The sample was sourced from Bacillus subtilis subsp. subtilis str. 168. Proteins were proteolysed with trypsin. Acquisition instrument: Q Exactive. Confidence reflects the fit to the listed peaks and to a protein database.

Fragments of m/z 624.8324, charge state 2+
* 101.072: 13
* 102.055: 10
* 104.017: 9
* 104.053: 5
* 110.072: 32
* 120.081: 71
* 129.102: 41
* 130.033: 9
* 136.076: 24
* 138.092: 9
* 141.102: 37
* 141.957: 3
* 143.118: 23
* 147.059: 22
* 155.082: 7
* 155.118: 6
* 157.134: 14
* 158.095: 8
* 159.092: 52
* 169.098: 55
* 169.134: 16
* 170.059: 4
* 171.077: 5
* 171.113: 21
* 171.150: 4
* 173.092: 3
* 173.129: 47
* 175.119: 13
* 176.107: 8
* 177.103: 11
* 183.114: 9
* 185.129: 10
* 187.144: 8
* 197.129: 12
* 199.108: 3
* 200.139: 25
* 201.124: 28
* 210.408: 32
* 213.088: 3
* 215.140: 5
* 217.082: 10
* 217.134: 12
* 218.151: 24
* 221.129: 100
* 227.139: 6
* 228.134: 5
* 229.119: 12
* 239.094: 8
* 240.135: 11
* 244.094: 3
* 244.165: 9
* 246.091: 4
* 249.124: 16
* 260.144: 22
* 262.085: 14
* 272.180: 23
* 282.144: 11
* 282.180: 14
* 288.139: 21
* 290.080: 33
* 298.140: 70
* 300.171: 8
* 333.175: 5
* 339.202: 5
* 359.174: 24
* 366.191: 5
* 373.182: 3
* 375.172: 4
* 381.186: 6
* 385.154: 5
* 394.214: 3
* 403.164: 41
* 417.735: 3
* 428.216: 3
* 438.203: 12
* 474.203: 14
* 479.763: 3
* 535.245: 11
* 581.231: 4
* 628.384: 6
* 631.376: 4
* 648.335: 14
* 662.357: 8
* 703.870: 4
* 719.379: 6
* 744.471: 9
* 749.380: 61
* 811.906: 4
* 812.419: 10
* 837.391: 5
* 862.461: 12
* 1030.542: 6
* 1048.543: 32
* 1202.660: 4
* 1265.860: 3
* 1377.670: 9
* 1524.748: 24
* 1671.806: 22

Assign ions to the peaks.
175.119 y1 | 535.245 y5 | 648.335 y6 | 749.380 y7 | 862.461 y8 | 1048.543 y9 | 201.124 b2 | 158.095 y1-NH3 | 366.191 y7-H2O++ | 1030.542 y9-H2O | 183.114 b2-H2O | 173.129 a2 | 102.055 imm(E) | 159.092 imm(W)

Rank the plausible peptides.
{"TVWITLSESGR": "99%"}

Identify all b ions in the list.
b2.

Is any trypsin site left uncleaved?
None.

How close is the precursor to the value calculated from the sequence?
Expected m/z 624.8328; deviation -0.6 ppm.